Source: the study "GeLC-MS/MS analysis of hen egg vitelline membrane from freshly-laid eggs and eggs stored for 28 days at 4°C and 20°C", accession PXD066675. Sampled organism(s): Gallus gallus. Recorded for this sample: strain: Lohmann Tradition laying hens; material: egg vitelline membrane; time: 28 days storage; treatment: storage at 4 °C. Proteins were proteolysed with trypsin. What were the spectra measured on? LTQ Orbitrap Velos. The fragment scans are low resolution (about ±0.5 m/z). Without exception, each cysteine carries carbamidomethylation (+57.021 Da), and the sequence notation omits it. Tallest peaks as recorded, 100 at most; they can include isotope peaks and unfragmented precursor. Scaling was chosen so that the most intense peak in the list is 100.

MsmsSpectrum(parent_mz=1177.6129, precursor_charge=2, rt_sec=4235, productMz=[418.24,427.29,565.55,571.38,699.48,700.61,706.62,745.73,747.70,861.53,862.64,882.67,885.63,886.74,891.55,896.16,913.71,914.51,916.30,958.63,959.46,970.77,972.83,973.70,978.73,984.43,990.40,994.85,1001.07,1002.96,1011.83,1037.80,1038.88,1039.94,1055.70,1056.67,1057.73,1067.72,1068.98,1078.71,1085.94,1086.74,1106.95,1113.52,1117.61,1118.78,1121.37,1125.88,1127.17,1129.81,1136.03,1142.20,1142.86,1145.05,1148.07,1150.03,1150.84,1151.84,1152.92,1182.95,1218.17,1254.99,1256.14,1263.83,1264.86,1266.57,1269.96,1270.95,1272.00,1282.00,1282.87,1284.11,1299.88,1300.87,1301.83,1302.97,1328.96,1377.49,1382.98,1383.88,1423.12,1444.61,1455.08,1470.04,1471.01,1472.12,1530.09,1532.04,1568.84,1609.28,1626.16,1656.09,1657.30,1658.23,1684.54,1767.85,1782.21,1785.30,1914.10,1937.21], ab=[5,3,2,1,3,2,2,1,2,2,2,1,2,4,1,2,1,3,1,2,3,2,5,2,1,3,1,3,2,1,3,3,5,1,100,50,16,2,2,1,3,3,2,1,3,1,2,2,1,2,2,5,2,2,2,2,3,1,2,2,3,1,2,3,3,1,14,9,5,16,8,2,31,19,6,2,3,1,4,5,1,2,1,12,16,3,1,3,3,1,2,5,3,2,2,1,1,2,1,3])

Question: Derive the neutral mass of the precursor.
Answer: (m/z − 1.00728) × 2 = 2353.211 Da.

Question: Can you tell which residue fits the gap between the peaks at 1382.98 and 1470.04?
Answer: Gap 87.06: serine (S), residue mass 87.03.

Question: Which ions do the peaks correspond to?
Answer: 699.48 -> b7 | 861.53 -> y8 | 958.63 -> y9 | 972.83 -> b10 | 973.70 -> b10 iso1 | 1037.80 -> y10-H2O | 1055.70 -> y10 | 1056.67 -> y10 iso1 | 1150.84 -> y11-H2O | 1269.96 -> y12 | 1270.95 -> y12 iso1 | 1282.00 -> b13-H2O | 1299.88 -> b13 | 1300.87 -> b13 iso1 | 1382.98 -> y13 | 1470.04 -> y14 | 1656.09 -> y16 | 1937.21 -> b19

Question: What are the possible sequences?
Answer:
1) KGSPAEESVSLTLPPNTVEGSVR (0.99)

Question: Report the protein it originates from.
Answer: Alpha-2-macroglobulin like 1 (A2ML1, A0A8V0ZQ48), residues 496 to 518.

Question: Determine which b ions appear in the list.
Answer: b7, b10, b13 and b19.

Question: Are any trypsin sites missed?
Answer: 1, C-terminal to K1.

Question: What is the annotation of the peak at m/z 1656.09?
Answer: You are looking at y16 at m/z 1656.09, which corresponds to the last 16 residues (SVSLTLPPNTVEGSVR), charge 1+.